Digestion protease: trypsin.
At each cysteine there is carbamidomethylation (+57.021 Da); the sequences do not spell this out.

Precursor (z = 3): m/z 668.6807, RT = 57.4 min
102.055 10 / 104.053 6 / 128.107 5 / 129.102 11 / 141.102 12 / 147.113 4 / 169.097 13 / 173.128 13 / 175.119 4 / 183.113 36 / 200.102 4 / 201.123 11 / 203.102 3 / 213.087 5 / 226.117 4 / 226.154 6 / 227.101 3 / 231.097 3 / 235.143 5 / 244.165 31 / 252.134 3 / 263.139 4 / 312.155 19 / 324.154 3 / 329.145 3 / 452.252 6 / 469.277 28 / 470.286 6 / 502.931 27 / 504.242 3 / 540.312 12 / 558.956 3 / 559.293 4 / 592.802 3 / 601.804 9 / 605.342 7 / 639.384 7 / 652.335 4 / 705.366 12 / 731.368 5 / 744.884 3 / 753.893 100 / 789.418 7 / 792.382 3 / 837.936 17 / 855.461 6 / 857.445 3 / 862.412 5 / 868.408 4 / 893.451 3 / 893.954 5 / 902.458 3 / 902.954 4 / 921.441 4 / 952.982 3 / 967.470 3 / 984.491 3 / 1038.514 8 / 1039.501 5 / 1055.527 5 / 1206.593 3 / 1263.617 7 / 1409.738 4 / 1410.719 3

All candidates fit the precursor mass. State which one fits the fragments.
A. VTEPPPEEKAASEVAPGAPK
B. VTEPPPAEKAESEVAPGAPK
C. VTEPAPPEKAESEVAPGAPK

Option C. How many b and y ions does each candidate match? 12 for A, 14 for B and 17 for C.

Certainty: high, 99%
Peak annotations:
* 753.893 = y15 2+
* 183.113 = b2-H2O
* 244.165 = y2
* 469.277 = y5
* 312.155 = b3-H2O
* 837.936 = y17 2+
* 169.097 = internal-PA
* 173.128 = a2
* 141.102 = internal-PA-CO
* 705.366 = y14 2+
* 540.312 = y6
* 201.123 = b2
* 129.102 = y1-H2O
* 102.055 = imm. E
* 1038.514 = y11-NH3
* 789.418 = y16 2+
* 639.384 = y7
* 226.154 = y2-H2O
* 855.461 = y9
* 452.252 = y5-NH3
* 893.954 = y18-NH3 2+
* 235.143 = y5 2+
* 213.087 = internal-TE-H2O
* 1055.527 = y11
* 902.954 = y18 2+ M+1
* 1409.738 = y14
* 147.113 = y1
* 226.117 = internal-APG
* 231.097 = internal-TE
* 893.451 = y18-H2O 2+
* 984.491 = y10
* 902.458 = y18 2+
* 744.884 = y15-H2O 2+
* 227.101 = internal-EP
* 952.982 = y19 2+
* 324.154 = internal-PPE
* 967.470 = y10-NH3
* 203.102 = internal-TE-CO